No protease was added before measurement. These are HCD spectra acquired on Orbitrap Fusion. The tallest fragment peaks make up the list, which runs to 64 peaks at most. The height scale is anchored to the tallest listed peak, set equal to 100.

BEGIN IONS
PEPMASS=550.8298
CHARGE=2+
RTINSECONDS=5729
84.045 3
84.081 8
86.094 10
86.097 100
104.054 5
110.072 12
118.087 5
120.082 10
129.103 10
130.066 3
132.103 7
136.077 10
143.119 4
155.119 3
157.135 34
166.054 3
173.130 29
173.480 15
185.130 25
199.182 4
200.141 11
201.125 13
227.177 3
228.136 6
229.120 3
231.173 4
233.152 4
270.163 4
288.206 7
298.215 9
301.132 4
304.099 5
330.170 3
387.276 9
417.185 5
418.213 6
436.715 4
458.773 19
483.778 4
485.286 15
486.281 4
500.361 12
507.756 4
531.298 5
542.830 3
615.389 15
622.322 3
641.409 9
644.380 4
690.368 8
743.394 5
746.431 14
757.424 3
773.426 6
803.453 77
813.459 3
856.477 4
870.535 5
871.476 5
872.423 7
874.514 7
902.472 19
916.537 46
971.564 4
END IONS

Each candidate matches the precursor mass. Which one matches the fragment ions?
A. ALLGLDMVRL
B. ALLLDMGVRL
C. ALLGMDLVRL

The answer is ALLGMDLVRL, option C.

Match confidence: almost certain
Matched peaks:
- 132.103: y1
- 288.206: y2
- 387.276: y3
- 500.361: y4
- 615.389: y5
- 746.431: y6
- 803.453: y7
- 916.537: y8
- 458.773: y8(2+)
- 185.130: b2
- 298.215: b3
- 486.281: b5
- 813.459: b8
- 485.286: b9(2+)
- 157.135: a2
- 199.182: LL-CO internal
- 227.177: LL internal
- 229.120: DL internal
- 304.099: GMD internal
- 417.185: LGMD internal
- 86.097: imm. L/I
- 104.054: imm. M
Probably mixed in: SLEELLHYV/2 at m/z 551.79, with y1 118.087, b2 201.125, b3 330.170, y3 418.213, y4 531.298, y5 644.380, y6 773.426, y7 902.472